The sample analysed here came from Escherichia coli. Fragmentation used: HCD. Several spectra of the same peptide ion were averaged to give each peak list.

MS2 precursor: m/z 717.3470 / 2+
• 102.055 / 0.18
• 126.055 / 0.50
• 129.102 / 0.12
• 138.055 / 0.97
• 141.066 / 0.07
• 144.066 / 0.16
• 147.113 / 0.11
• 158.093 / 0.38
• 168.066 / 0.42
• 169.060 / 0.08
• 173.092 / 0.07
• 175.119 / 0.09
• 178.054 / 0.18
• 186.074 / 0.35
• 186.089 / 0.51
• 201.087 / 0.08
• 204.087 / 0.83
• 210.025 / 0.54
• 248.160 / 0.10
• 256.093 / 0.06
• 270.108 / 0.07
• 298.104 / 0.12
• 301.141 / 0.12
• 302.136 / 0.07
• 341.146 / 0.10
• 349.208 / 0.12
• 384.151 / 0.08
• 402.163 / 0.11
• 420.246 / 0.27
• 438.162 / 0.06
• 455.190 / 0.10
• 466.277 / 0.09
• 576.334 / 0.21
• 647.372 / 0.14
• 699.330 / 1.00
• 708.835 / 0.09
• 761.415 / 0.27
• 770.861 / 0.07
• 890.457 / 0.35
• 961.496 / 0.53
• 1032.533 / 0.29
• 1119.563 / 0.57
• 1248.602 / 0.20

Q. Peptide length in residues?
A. It has 15 residues.

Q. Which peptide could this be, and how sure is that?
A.
1. NAESAAENAGVATTK - firm

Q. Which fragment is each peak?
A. [(1119.56, "y12"), (961.50, "y10"), (186.09, "b2"), (158.09, "a2"), (890.46, "y9"), (1032.53, "y11"), (761.42, "y8"), (420.25, "y4"), (576.33, "y6"), (1248.60, "y13"), (102.06, "immonium E"), (647.37, "y7"), (349.21, "y3"), (298.10, "b3-NH3"), (129.10, "y1-H2O"), (147.11, "y1"), (402.16, "b4"), (248.16, "y2"), (455.19, "b5-H2O"), (708.84, "parent-NH3++"), (169.06, "b2-NH3"), (201.09, "int AE"), (384.15, "b4-H2O"), (173.09, "int AT")]

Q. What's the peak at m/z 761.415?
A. m/z 761.415 represents y8, namely the last 8 residues (NAGVATTK), charge 1+.

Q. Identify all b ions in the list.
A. b2 and b4.

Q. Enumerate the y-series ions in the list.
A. y1, y2, y3, y4, y6, y7, y8, y9, y10, y11, y12 and y13.